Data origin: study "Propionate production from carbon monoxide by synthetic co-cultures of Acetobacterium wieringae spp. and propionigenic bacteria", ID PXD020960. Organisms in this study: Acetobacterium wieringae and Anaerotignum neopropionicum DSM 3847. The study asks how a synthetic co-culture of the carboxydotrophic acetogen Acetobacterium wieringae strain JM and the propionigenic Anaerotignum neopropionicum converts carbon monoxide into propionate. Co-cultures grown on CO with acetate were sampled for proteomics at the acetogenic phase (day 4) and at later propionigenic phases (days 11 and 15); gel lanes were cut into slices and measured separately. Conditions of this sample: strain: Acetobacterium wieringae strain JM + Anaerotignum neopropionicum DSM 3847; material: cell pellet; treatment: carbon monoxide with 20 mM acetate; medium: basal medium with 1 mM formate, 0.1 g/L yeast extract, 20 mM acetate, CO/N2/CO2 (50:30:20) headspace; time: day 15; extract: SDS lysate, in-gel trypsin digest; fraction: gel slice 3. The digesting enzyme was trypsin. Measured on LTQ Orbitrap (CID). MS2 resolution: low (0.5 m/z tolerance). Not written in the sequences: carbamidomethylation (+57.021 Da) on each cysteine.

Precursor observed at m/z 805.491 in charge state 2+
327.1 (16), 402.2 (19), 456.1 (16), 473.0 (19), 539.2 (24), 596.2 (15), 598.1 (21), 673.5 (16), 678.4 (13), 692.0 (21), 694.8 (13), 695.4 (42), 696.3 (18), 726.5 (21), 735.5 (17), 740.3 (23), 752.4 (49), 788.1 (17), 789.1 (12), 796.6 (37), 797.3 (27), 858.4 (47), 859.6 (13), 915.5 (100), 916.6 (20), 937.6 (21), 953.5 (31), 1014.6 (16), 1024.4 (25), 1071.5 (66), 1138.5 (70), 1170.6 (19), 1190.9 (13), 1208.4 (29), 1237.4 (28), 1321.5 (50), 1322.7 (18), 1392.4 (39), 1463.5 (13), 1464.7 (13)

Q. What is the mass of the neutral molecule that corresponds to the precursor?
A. It is 1608.967 Da, since (m/z − 1.00728) × 2 gives that value.

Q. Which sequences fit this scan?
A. NIVLVGVGGQGTILAAK
Confidence: 99%
Other possibilities: -

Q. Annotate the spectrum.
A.
327.1 → b3
402.2 → y4
539.2 → b5
596.2 → b6
598.1 → y6-H2O
673.5 → y7
678.4 → b7-NH3
692.0 → y15²⁺
695.4 → b7
696.3 → b7 iso1
752.4 → b8
796.6 → precursor-H2O²⁺
858.4 → y9
859.6 → y9 iso1
915.5 → y10
916.6 → y10 iso1
937.6 → b10
1014.6 → y11
1071.5 → y12
1170.6 → y13
1208.4 → b13
1321.5 → b14
1392.4 → b15

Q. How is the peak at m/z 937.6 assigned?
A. m/z 937.6, ion b10, the first 10 residues (NIVLVGVGGQ), charge 1+.